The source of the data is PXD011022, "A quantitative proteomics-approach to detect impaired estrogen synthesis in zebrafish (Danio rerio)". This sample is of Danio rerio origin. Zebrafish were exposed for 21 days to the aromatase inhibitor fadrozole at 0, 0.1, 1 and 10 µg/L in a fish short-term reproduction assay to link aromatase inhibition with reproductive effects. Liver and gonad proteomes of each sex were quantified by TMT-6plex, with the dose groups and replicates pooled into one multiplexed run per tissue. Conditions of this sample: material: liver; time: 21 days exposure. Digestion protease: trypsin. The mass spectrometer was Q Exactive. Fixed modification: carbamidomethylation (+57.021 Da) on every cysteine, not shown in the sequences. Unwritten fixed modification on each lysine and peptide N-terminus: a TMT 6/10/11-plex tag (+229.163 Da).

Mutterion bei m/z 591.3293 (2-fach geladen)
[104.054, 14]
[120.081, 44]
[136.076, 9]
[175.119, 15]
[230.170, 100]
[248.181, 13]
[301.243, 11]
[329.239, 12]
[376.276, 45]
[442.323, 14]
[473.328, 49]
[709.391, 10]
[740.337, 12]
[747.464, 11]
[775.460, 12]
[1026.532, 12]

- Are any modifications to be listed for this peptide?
  Negative.

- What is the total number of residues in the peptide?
  It has 8 residues.

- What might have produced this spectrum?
  VLFGEMTR
Reliability: high, 98%

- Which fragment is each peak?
    175.119 y1
  740.337 y6
  329.239 b1
  442.323 b2
  775.460 b5
  301.243 a1
  747.464 a5
  104.054 imm. M
  120.081 imm. F
  230.170 cleaved tag

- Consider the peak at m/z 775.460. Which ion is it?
  The ion b5 accounts for m/z 775.460: the first 5 residues (VLFGE), charge 1+.